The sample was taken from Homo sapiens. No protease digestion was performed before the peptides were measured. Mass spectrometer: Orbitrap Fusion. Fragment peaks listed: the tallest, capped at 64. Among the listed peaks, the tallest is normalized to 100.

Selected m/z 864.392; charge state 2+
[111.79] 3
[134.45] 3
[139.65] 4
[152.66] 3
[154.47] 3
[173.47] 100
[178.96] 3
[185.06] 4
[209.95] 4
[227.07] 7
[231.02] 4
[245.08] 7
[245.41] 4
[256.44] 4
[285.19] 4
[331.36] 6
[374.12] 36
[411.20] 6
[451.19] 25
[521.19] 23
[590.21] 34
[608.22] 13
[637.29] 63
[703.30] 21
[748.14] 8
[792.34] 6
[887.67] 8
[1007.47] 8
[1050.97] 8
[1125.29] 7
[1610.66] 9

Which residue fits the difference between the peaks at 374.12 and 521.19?
The spacing of 147.07 matches phenylalanine (F), whose residue mass is 147.07.

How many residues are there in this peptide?
Peptide length = 16 residues.

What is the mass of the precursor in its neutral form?
Taking the proton mass 1.00728 off the m/z and then multiplying by 2 gives 1726.769 Da.

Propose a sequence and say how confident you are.
[+42.0106]-SDEFSLADALPEHSPA
P(correct): 99%

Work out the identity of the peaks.
y6+ (637.29), b3+ (374.12), b5-H2O+ (590.21), internal PEHS (451.19), b4+ (521.19), b6-H2O+ (703.30), b5+ (608.22), y10+ (1007.47), b2-H2O+ (227.07), b2+ (245.08), b7+ (792.34), y4+ (411.20)

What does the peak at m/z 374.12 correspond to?
Ion: b3+. m/z: 374.12. Corresponds to the first 3 residues (SDE), charge 1+.

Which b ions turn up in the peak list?
b2, b3, b4, b5 and b7.

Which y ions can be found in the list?
y4, y6 and y10.